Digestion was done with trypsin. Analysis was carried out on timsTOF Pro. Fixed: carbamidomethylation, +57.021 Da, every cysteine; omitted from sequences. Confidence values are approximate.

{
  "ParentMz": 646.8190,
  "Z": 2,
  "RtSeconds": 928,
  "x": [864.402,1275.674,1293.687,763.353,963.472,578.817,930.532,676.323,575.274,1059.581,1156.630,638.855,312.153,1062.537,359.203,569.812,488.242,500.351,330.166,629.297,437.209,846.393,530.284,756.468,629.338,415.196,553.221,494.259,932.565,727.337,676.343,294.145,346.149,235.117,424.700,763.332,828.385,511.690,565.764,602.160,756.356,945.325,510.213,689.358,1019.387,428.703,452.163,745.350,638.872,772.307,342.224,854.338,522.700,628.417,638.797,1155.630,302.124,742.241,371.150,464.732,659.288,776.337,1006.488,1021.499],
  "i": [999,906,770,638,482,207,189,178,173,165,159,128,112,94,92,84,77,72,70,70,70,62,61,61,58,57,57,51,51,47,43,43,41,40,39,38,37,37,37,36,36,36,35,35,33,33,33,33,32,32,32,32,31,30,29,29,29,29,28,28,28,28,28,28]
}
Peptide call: ETVVTSTSEPSR
ID confidence: 99%
Modifications: none
Monoisotopic mass: 1291.6256 Da
Share of listed intensity explained: 42%
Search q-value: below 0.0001
Measured neutral mass: 1291.623 Da
Order not fixed by the main ion series: E1-T2, P10-R12
Fragment annotation: 359.203 [y3], 488.242 [y4], 575.274 [y5], 676.323 [y6], 763.353 [y7], 864.402 [y8], 963.472 [y9], 1062.537 [y10], 330.166 [b3], 530.284 [b5], 659.288 [y6-NH3], 745.350 [y7-H2O], 846.393 [y8-H2O], 312.153 [b3-H2O]
Probable second peptide in the scan: HPESSQQVILR, 2+, precursor 647.35. Ions: 235.117 [b2], 500.351 [y4], 756.468 [y6], 930.532 [y8], 1006.488 [b9], 1059.581 [y9], 1156.630 [y10]